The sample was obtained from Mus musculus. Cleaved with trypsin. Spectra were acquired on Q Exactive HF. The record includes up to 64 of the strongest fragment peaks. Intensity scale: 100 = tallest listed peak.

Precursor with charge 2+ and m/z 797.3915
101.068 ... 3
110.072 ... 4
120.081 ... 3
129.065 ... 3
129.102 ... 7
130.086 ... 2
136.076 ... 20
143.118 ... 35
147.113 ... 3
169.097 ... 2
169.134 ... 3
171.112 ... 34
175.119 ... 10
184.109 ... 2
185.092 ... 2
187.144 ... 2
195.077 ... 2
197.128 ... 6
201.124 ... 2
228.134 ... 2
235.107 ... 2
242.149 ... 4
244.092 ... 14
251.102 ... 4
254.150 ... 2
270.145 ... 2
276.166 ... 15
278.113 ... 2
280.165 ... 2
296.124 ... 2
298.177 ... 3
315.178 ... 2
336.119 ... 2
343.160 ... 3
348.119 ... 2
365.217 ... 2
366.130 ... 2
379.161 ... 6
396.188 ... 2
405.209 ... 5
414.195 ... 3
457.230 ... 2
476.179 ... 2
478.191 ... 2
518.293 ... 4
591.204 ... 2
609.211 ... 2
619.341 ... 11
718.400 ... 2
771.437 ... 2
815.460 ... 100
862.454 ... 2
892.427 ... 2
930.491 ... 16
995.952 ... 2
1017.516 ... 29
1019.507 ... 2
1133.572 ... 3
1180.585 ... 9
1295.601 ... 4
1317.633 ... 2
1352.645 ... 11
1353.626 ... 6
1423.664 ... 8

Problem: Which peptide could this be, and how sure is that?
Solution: AVAGDYSDPVTLETR
Reliability: 99%
Runners-up: none

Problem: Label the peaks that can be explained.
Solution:
175.119	y1
276.166	y2
405.209	y3
518.293	y4
619.341	y5
718.400	y6
815.460	y7
930.491	y8
1017.516	y9
1180.585	y10
1295.601	y11
1352.645	y12
1423.664	y13
171.112	b2
242.149	b3
414.195	b5
457.230	y8-NH3++
396.188	b5-H2O
143.118	a2
129.065	internal-AG
169.134	internal-PV-CO
197.128	internal-PV
201.124	internal-VT
228.134	internal-VAG
244.092	internal-AGD
251.102	internal-YS
280.165	internal-PVT-H2O
298.177	internal-PVT
336.119	internal-GDY
343.160	internal-VAGD
348.119	internal-DYS-H2O
366.130	internal-DYS
136.076	immonium Y

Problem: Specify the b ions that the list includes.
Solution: b2, b3 and b5.